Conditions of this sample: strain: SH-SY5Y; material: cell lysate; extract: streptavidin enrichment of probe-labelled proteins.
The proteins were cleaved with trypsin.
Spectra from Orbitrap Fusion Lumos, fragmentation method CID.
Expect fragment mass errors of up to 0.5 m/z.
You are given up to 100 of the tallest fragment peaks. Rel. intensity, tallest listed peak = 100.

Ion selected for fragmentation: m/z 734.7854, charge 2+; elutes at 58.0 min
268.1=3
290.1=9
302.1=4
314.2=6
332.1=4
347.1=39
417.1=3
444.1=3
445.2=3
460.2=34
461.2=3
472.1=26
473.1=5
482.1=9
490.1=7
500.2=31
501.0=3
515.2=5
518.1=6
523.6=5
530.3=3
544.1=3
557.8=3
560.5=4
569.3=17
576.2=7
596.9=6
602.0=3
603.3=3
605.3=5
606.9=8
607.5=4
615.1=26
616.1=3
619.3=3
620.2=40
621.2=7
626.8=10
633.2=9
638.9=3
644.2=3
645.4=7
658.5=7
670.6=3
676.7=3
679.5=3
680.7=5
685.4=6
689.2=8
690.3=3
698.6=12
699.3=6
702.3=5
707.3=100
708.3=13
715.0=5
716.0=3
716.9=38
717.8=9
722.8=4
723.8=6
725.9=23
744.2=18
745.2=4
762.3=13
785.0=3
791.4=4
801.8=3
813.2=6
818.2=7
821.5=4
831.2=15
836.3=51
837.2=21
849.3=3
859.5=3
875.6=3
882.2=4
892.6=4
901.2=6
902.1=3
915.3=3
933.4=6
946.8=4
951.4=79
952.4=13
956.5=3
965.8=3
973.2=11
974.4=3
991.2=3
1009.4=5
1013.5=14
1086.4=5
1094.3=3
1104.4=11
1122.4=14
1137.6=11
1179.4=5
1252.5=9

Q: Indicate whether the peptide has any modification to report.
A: Yes, modified as follows: carbamidomethylation on C8.

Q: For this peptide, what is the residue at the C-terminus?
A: Arginine (R).

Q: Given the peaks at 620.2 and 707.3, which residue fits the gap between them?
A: The spacing of 87.1 matches serine (S), whose residue mass is 87.0.

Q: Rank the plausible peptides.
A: ESDWDESC[Carbamidomethyl]LGDR [0.99]

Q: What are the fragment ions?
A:
290.1 → y2
347.1 → y3
460.2 → y4
620.2 → y5
707.3 → y6
836.3 → y7
951.4 → y8
1137.6 → y9
569.3 → y9^2+
1252.5 → y10
626.8 → y10^2+
332.1 → b3
518.1 → b4
633.2 → b5
762.3 → b6
849.3 → b7
1009.4 → b8
1122.4 → b9
1179.4 → b10
603.3 → y5-NH3
689.2 → y6-H2O
933.4 → y8-H2O
314.2 → b3-H2O
500.2 → b4-H2O
615.1 → b5-H2O
744.2 → b6-H2O
831.2 → b7-H2O
991.2 → b8-H2O
1104.4 → b9-H2O
490.1 → a4
605.3 → a5
725.9 → precursor-H2O^2+
461.2 → y4 iso1
501.0 → b4-H2O iso1
616.1 → b5-H2O iso1
621.2 → y5 iso1
708.3 → y6 iso1
745.2 → b6-H2O iso1
837.2 → y7 iso1
952.4 → y8 iso1

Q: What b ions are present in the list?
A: b3, b4, b5, b6, b7, b8, b9 and b10.

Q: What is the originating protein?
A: Putative nucleotidyltransferase MAB21L1 (MAB21L1, Q13394), residues 288 to 299.